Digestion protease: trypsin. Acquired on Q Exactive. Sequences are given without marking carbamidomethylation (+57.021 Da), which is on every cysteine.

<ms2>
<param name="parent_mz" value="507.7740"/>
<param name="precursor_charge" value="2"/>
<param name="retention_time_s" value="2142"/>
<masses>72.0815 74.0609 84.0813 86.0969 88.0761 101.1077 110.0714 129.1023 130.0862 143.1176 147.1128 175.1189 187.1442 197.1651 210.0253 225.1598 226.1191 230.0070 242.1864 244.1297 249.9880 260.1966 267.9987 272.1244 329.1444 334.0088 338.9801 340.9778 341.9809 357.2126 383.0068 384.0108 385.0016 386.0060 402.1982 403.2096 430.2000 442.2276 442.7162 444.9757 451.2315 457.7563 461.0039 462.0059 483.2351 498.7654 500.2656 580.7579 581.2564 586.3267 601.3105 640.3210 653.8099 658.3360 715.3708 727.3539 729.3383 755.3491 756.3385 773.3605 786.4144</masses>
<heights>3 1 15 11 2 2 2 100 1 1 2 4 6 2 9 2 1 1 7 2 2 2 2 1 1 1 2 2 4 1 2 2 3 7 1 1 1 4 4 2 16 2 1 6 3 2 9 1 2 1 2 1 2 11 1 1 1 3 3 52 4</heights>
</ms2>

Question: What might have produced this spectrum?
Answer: IKN(deam)GTPPMR (confidence 0.99)

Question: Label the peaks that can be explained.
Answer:
  175.12 y1
  403.21 y3
  500.27 y4
  601.31 y5
  658.34 y6
  773.36 y7
  451.23 y8(2+)
  242.19 b2
  357.21 b3
  483.24 y4-NH3
  640.32 y6-H2O
  755.35 y7-H2O
  756.34 y7-NH3
  442.23 y8-H2O(2+)
  442.72 y8-NH3(2+)
  225.16 b2-NH3
  498.77 parent-H2O(2+)
  402.20 internal KN(deam)GT
  74.06 T immonium
  84.08 K-NH3 immonium
  86.10 L/I immonium
  101.11 K immonium

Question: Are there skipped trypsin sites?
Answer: 1, after K2.

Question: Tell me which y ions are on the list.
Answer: y1, y3, y4, y5, y6, y7 and y8.